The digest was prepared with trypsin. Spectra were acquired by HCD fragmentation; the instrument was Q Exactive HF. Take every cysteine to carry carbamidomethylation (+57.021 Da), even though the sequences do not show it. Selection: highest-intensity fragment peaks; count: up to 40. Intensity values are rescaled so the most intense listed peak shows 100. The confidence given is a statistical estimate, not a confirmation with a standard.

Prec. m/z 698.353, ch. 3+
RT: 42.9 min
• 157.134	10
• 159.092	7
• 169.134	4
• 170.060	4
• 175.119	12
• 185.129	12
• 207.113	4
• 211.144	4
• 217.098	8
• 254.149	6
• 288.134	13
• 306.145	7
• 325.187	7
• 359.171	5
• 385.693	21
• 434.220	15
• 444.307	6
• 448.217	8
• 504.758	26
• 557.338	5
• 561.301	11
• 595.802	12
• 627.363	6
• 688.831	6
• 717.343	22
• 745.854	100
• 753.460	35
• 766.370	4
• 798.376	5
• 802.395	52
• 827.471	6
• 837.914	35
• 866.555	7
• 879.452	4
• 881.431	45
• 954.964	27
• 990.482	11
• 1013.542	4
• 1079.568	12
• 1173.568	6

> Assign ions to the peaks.
745.854: y(14)^2+, 802.395: y(15)^2+, 881.431: y(17)^2+, 837.914: y(16)^2+, 954.964: y(18)^2+, 717.343: y(13)^2+, 288.134: int. AFS-H2O, 175.119: y(1), 595.802: y(10)^2+, 185.129: b(2), 990.482: y(19)^2+, 157.134: a(2), 306.145: int. AFS, 827.471: y(7)-NH3, 688.831: y(12)^2+, 1173.568: y(10)-NH3, 444.307: y(3), 1013.542: y(9)-NH3

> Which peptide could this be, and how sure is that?
#1 LAFSALGGGECGESLAELRR | 99%